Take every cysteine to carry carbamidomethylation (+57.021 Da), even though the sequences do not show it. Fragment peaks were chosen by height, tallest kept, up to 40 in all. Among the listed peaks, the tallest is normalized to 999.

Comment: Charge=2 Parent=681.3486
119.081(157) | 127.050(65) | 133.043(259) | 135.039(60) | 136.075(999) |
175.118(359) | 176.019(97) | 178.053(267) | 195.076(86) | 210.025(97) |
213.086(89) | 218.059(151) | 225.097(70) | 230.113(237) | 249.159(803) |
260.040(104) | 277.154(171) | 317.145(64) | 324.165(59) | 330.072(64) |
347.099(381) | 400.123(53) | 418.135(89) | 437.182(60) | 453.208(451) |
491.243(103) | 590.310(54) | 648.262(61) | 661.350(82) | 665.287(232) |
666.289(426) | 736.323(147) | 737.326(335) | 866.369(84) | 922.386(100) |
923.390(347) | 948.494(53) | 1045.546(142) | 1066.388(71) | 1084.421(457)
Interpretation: TQSPSSLAVSAGEK - good
Monoisotopic mass: 1360.6834 Da | Share of listed intensity explained: 10% | Observed mass: 1360.683 Da | Peptide ends: one end was not made by the enzyme
Fragment assignments: y(5) = 491.243, y(6) = 590.310, y(7) = 661.350, y(10) = 948.494, y(11) = 1045.546, b(2) = 230.113, b(3) = 317.145, b(2)-NH3 = 213.086

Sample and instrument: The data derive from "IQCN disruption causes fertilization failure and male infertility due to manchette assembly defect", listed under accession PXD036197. The sample is from Mus musculus. Recorded for this sample: strain: C57BL/6J; material: testis; time: 8 weeks of age; extract: calmodulin immunoprecipitation eluate. Proteins were proteolysed with trypsin. The peptides were measured on Q Exactive HF. The peak lists were processed by MaxQuant, which moves fragments of known charge to their 1+ m/z.